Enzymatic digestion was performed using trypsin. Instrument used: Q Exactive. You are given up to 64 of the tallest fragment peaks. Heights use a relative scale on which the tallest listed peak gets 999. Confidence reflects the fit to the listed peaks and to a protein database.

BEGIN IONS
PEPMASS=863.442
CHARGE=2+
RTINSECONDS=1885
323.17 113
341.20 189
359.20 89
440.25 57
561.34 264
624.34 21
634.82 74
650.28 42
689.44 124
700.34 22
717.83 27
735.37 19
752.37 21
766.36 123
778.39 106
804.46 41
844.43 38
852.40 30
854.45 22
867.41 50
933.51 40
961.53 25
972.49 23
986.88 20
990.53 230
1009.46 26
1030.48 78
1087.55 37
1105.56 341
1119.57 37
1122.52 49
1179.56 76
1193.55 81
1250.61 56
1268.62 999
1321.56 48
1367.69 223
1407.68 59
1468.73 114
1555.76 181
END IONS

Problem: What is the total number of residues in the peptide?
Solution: 16 residues long.

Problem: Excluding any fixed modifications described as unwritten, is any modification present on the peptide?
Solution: Yes, namely deamidation on N7.

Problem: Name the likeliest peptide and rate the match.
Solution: AVSTVYN[Deamidated]GEDKPGFLK (confident, 99%)

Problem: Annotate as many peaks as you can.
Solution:
ion	m/z
y11	1268.62
y10	1105.56
y5	561.34
y9	990.53
y12	1367.69
y14	1555.76
y6	689.44
y13	1468.73
y14(2+)	778.39
b4	359.20
y11(2+)	634.82
b5-H2O	440.25
y11-H2O	1250.61
y7	804.46
y8	933.51
y10-H2O	1087.55

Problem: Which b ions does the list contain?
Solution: b4.